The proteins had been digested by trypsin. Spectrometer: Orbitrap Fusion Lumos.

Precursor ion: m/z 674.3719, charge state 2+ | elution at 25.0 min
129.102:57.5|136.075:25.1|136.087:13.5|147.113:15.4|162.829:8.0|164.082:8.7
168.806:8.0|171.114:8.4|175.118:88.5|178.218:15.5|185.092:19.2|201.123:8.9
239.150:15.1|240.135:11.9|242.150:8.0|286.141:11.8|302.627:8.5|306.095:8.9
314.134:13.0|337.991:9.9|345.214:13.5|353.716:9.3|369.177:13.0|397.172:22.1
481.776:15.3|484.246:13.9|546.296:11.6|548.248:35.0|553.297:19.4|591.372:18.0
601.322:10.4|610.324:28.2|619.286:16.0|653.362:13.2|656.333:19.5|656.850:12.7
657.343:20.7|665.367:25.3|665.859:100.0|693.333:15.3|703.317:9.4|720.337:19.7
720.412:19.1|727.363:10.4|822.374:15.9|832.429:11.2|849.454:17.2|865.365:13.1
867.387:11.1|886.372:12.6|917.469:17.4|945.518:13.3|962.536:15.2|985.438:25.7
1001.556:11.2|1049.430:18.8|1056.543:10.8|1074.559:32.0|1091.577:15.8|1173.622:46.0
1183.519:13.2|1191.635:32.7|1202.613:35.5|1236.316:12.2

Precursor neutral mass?
In daltons, 1346.729, from (m/z − 1.00728) × 2.

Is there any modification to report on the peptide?
None to report.

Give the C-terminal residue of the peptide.
Arginine, symbol R.

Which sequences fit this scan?
KQELEEFIRR
Est. probability: 0.99
Lower-ranked matches: none found

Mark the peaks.
175.118 y1+
591.372 y4+
720.412 y5+
849.454 y6+
962.536 y7+
481.776 y7++
1091.577 y8+
546.296 y8++
610.324 y9++
1173.622 b9+
832.429 y6-NH3+
945.518 y7-NH3+
1074.559 y8-NH3+
1202.613 y9-NH3+
601.322 y9-H2O++
239.150 b2-H2O+
240.135 b2-NH3+
369.177 b3-NH3+
665.367 precursor-H2O++
665.859 precursor-NH3++

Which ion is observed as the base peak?
The peak at m/z 665.859 is the ion precursor-NH3++, which here means the whole peptide after loss of ammonia.

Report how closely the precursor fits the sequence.
Compared with the calculated m/z (674.3726), the error amounts to -1.0 ppm.